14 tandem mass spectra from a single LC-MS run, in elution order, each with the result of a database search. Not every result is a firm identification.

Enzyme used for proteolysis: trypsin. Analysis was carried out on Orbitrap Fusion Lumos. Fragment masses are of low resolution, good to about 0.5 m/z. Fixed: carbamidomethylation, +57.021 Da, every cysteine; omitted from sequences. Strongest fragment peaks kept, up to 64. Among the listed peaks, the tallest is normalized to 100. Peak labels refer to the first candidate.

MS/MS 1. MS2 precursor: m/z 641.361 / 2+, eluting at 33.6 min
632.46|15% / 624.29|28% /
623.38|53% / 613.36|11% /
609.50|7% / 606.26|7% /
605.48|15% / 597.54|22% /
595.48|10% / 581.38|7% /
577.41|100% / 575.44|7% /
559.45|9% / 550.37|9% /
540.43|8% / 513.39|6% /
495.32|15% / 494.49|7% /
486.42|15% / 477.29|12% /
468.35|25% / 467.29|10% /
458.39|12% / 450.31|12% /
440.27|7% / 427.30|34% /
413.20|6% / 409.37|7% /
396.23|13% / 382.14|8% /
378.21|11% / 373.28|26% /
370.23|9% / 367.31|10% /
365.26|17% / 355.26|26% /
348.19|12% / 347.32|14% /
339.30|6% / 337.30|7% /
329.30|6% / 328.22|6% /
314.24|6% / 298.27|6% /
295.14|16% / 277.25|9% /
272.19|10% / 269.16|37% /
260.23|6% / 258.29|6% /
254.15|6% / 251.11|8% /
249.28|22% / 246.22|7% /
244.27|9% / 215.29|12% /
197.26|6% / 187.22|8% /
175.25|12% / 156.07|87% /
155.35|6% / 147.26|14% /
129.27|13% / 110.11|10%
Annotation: 147.26: y1, 260.23: y2, 347.32: y3, 577.41: y11++, 244.27: b2, 468.35: b4, 581.38: b5, 129.27: y1-H2O, 314.24: b3-NH3, 450.31: b4-H2O, 440.27: a4, 632.46: p-H2O++, 110.11: immonium H
Proposed sequence: KDSHLPISGSIK 80%

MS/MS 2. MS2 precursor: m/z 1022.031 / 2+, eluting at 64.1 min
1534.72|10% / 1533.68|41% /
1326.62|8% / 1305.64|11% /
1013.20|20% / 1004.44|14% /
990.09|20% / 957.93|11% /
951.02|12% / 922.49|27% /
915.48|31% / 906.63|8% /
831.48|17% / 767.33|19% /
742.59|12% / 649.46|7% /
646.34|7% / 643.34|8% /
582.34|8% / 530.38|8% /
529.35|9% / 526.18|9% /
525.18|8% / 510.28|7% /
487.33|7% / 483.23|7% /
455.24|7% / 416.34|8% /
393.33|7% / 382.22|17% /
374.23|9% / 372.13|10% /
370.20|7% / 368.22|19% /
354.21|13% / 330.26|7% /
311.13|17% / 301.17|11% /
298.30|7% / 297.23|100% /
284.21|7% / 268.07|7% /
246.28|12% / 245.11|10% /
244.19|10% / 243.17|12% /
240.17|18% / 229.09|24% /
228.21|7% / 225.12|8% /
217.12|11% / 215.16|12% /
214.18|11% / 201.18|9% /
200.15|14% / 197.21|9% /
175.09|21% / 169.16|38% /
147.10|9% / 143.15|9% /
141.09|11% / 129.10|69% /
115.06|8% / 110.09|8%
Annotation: 175.09: y1, 246.28: y2, 416.34: y4, 529.35: y5, 922.49: y8, 1305.64: y12, 1533.68: y14, 831.48: y15++, 915.48: y17++, 951.02: y18++, 143.15: b2, 214.18: b3, 311.13: b4, 382.22: b5, 510.28: b6, 228.21: y2-H2O, 229.09: y2-NH3, 906.63: y17-H2O++, 115.06: a2, 354.21: a5, 767.33: y14++ or a9, 1013.20: p-H2O++, 1534.72: y14 isotope
Proposed sequence: AAAPAKPMGPNDYMVIGLAR 99%

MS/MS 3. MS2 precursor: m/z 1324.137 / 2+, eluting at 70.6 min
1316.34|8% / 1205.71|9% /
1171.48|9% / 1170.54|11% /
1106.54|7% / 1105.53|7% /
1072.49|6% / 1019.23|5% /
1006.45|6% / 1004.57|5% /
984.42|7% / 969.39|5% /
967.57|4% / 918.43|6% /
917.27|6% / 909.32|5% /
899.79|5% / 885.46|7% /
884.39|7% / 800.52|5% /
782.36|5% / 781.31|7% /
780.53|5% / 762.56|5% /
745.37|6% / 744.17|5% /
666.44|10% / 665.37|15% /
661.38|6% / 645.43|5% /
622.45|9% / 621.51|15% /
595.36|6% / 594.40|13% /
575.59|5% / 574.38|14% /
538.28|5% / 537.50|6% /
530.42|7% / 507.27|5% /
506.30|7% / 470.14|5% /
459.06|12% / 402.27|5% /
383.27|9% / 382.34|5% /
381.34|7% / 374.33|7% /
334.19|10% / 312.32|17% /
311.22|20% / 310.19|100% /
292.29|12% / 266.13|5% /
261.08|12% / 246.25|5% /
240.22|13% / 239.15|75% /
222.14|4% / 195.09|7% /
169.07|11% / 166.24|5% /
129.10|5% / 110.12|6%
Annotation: 261.08: y2, 374.33: y3, 594.40: y5, 665.37: y6, 1004.57: y9, 1105.53: y10, 239.15: b2, 310.19: b3, 506.30: b5, 984.42: b9, 1170.54: b11, 129.10: y1-H2O, 222.14: b2-NH3, 292.29: b3-H2O, 621.51: b12++ or b6, 110.12: immonium H, 595.36: y5 isotope, 1171.48: b11 isotope
Proposed sequence: THAPVDFDTSVASTITSHDAGYINK 99%

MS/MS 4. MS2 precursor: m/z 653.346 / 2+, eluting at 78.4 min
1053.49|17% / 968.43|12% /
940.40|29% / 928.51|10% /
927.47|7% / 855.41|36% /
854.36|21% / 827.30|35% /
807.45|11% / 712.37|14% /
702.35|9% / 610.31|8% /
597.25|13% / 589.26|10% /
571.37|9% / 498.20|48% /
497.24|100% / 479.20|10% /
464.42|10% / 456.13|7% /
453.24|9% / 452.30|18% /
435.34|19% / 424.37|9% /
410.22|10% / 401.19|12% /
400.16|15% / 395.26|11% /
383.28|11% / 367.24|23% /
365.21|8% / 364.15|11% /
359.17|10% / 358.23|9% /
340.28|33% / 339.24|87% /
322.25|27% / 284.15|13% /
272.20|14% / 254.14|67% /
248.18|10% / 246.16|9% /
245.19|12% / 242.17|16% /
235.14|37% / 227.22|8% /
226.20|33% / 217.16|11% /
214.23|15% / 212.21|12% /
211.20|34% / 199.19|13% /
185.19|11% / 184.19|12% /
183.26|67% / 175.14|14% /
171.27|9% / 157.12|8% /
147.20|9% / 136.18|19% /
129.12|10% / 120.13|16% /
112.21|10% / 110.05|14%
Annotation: 175.14: y1, 272.20: y2, 854.36: y7, 452.30: b4, 589.26: b5, 702.35: b6, 157.12: y1-H2O, 254.14: y2-H2O, 211.20: b2-NH3, 571.37: b5-H2O, 424.37: a4, 110.05: immonium H
Proposed sequence: LNHSHLKGM(+15.99)PR 85%

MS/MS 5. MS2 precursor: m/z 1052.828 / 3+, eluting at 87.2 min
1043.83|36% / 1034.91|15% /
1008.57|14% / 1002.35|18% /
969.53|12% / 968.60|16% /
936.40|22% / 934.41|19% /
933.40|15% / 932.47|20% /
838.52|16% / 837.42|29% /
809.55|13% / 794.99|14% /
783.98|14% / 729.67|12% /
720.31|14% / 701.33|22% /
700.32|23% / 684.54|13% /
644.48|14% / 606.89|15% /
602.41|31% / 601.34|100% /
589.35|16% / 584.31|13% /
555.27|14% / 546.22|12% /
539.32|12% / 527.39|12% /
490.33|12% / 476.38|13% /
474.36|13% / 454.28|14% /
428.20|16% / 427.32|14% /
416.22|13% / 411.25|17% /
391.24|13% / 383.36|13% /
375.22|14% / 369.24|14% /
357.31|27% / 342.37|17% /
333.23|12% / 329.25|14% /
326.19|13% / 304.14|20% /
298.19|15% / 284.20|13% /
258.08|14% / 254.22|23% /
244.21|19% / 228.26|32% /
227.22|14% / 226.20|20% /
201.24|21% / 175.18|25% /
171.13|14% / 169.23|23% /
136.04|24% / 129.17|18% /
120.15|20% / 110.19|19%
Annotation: none made
Proposed sequence: no peptide assigned

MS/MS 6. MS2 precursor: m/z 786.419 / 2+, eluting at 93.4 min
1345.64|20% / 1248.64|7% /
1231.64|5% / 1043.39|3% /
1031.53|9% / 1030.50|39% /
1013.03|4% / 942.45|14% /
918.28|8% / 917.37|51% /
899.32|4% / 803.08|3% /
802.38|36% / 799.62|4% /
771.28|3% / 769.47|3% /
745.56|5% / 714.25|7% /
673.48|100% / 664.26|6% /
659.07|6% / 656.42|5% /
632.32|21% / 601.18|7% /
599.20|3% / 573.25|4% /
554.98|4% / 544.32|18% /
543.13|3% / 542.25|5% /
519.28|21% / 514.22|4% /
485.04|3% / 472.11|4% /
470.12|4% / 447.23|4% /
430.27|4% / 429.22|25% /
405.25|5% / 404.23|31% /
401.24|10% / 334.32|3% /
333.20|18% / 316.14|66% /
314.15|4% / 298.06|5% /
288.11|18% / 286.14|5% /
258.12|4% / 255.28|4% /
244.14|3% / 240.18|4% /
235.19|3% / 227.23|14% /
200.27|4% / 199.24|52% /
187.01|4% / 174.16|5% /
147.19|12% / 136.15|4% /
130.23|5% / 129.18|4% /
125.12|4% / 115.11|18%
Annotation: 147.19: y1, 244.14: y2, 917.37: y7, 1030.50: y8, 187.01: b2, 542.25: b5, 802.38: b7, 129.18: y1-H2O, 227.23: y2-NH3, 514.22: a5, 918.28: y7 isotope, 1031.53: y8 isotope
Proposed sequence: EGLNQLFKFHNPK 25%

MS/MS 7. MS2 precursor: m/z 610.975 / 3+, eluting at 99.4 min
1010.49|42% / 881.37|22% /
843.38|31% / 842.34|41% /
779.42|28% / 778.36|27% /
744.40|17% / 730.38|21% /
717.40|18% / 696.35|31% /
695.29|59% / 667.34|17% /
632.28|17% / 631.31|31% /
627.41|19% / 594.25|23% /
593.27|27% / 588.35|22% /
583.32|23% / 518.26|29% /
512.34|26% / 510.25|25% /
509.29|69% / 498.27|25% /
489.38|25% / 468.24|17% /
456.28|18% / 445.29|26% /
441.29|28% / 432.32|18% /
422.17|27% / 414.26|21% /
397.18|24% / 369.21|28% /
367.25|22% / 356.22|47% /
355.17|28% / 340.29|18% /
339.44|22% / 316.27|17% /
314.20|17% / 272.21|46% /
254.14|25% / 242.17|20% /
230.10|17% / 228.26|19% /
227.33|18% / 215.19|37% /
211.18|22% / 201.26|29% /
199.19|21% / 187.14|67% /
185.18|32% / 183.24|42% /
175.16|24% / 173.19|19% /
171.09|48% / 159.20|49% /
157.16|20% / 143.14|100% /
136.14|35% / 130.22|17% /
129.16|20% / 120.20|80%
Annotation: 183.24: y3++, 422.17: y4, 509.29: y5, 695.29: y6, 842.34: y7, 171.09: b2, 272.21: b3, 254.14: b3-H2O, 367.25: b4-H2O, 468.24: b5-H2O, 143.14: a2, 120.20: immonium F, 159.20: immonium W, 510.25: y5 isotope, 696.35: y6 isotope
Proposed sequence: GITITSAATTAFWSGM(+15.99)AK isolated at M+1 90%

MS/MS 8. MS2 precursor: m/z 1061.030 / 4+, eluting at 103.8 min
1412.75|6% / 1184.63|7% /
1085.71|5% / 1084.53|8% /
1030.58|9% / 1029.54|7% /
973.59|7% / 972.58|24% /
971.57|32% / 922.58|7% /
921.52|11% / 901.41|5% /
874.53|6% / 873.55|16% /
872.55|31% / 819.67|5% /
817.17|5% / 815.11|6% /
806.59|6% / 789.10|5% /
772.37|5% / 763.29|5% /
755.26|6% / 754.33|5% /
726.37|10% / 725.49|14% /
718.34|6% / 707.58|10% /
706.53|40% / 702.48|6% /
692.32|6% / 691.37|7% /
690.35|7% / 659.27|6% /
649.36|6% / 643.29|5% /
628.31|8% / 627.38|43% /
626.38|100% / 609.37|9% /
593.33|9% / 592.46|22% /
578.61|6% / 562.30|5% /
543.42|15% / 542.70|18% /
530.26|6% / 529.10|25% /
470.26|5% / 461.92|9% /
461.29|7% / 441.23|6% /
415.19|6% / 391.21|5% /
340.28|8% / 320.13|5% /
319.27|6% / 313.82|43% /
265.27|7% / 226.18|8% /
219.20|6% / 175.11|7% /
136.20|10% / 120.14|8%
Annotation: none made
Proposed sequence: not identified

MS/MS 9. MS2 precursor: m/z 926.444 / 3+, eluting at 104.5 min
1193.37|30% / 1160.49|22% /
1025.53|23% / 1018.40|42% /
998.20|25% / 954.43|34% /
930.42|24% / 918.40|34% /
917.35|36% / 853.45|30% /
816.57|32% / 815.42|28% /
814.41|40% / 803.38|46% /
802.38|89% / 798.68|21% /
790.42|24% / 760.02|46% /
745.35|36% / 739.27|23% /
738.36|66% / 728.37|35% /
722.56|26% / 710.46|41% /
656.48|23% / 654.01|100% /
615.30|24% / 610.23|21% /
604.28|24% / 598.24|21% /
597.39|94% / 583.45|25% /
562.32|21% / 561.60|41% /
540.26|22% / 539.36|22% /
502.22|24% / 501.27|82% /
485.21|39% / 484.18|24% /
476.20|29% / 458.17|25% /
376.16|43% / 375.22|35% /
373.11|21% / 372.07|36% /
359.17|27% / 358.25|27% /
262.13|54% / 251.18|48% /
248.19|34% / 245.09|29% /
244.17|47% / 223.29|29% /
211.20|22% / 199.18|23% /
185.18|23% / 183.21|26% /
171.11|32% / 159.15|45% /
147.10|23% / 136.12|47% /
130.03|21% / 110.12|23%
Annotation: 147.10: y1, 359.17: y6++, 728.37: y13++, 610.23: y16+++, 211.20: b2, 199.18: b4++, 615.30: b6, 130.03: y1-NH3, 738.36: b14-H2O++, 183.21: a2, 597.39: b6-H2O or b11++, 136.12: immonium Y
Proposed sequence: LPGEAFYTAQDENGYGTVM(+15.99)NTKARK 65%

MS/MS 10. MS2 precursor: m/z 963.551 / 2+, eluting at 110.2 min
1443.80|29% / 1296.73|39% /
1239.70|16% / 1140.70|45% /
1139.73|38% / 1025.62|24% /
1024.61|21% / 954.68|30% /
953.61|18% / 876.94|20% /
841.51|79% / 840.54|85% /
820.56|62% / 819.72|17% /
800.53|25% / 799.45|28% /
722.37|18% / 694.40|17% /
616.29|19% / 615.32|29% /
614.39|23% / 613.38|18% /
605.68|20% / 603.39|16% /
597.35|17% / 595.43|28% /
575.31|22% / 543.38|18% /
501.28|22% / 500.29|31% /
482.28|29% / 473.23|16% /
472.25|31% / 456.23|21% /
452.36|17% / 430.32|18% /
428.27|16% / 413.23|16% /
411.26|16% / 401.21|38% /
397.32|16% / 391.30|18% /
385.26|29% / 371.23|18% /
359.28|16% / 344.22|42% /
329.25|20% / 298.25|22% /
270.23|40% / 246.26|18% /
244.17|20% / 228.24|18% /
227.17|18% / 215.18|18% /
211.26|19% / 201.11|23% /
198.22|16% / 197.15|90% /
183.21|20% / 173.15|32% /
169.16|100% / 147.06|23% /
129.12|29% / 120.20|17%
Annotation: 246.26: y2, 359.28: y3, 430.32: y4, 543.38: y5, 614.39: y6, 840.54: y8, 953.61: y9, 1024.61: y10, 1139.73: y11, 385.26: b4, 129.12: y1-H2O, 413.23: y4-NH3, 597.35: y6-NH3, 270.23: b3-H2O, 613.38: b6-H2O, 456.23: a5, 603.39: a6, 147.06: y1 or a2, 954.68: p-H2O++, 120.20: immonium F
Proposed sequence: SSIPVFGVDALPEALALVK 55%; or TSVPVFGVDALPEALALVK 35%
The evidence is split between these peptides.

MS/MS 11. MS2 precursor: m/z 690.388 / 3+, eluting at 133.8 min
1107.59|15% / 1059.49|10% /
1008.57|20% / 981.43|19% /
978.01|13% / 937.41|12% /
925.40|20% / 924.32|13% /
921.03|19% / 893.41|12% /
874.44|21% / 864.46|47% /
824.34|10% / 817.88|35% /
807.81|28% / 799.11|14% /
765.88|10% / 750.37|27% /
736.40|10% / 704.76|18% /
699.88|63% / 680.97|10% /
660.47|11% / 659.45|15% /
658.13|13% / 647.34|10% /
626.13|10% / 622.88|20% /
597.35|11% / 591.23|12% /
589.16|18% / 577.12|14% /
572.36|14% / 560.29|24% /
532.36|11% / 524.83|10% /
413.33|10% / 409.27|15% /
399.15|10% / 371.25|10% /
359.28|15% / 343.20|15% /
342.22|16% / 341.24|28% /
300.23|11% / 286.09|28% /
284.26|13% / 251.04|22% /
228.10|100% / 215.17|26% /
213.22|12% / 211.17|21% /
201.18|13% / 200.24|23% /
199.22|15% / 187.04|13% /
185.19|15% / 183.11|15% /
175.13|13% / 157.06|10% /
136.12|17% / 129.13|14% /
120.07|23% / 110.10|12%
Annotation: none made
Proposed sequence: not identified

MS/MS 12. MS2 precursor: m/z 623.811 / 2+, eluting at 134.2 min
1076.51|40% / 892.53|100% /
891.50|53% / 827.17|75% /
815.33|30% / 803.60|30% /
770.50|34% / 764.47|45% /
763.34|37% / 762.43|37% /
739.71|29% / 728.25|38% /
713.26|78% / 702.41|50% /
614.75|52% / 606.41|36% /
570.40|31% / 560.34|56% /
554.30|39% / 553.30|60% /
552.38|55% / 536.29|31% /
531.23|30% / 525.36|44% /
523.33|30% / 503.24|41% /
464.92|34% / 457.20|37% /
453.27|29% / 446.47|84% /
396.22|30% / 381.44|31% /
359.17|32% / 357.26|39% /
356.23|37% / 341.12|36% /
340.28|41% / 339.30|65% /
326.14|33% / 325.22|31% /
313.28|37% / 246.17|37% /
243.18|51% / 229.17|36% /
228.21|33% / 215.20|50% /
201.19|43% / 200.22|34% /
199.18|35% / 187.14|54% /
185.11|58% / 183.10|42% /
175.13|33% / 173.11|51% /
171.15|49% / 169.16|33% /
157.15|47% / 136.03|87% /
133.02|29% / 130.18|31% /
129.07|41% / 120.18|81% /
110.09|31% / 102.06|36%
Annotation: 246.17: y2, 762.43: y6, 891.50: y7, 446.47: y7++, 1076.51: y9, 171.15: b2, 228.21: b3, 356.23: b4, 614.75: p-H2O++
Proposed sequence: GIGKEEEEEVK 65%

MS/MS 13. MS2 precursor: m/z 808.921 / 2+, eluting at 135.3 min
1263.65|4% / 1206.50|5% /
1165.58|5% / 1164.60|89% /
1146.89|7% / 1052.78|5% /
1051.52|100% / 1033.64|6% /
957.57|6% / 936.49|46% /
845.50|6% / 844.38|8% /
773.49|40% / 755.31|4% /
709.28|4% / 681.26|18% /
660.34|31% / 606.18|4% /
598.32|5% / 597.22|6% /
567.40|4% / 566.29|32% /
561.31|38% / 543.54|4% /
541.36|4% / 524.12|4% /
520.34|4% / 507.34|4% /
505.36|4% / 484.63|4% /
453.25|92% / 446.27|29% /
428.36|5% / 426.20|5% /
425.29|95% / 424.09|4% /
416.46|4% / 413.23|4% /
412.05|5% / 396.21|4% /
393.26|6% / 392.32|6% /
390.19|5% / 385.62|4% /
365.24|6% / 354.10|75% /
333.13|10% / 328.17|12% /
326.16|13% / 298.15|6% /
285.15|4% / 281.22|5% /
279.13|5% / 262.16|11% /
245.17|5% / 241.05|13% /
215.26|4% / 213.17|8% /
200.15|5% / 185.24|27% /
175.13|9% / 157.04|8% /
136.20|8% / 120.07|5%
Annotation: none made
Proposed sequence: not identified

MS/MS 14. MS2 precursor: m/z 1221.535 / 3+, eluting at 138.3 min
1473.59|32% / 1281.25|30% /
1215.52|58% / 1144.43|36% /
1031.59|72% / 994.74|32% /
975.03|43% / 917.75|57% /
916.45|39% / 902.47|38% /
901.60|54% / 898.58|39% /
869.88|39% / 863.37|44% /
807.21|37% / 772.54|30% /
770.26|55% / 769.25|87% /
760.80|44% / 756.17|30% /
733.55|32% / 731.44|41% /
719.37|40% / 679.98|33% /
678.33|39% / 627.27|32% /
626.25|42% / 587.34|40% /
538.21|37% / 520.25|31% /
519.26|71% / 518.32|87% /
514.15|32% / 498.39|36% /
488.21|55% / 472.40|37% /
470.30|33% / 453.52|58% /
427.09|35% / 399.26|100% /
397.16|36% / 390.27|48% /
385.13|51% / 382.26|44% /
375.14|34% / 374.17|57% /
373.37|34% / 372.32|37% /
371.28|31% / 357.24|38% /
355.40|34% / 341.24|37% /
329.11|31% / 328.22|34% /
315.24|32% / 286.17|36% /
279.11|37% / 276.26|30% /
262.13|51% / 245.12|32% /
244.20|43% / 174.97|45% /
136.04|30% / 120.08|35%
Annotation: 174.97: y1, 262.13: y2, 390.27: y3, 769.25: y6, 916.45: y7, 1031.59: y8, 1144.43: y9, 1215.52: y10, 719.37: b6, 587.34: b10++, 679.98: b13++, 120.08: immonium F, 136.04: immonium Y, 770.26: y6 isotope
Proposed sequence: HDTSDYGFSYGAGLQFNPM(+15.99)ENVALDFSYEQSR isolated at M+1 90%